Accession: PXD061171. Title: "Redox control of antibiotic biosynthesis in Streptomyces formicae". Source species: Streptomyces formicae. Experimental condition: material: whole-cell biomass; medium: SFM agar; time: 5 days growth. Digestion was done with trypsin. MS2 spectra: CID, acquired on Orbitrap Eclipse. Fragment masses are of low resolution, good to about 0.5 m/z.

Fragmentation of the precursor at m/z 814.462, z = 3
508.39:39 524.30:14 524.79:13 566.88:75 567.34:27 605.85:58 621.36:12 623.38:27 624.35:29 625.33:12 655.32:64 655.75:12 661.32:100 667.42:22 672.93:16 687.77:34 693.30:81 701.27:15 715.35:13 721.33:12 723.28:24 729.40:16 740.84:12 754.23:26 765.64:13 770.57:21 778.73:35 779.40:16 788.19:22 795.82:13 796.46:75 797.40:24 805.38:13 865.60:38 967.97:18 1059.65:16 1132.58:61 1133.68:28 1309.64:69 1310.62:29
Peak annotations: 508.39 (y2+) | 566.88 (y8++) | 621.36 (y3+) | 655.32 (b8++) | 661.32 (b3+) | 715.35 (b4-NH3+) | 865.60 (y5+) | 967.97 (b14++) | 1132.58 (y8+) | 1133.68 (y8+ isotope) | 1309.64 (b8+) | 1310.62 (b8+ isotope)
Interpretation: [TMTpro]-DIQAWEYVPLGPFLGK[TMTpro]
Confidence: strong
Modified residues: a TMTpro tag on the N-terminus and a TMTpro tag on K16 | Chemical formula: C105[13C]14H179N21[15N]4O29 | Intensity explained: 44% | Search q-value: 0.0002 | Measured neutral mass: 2440.364 Da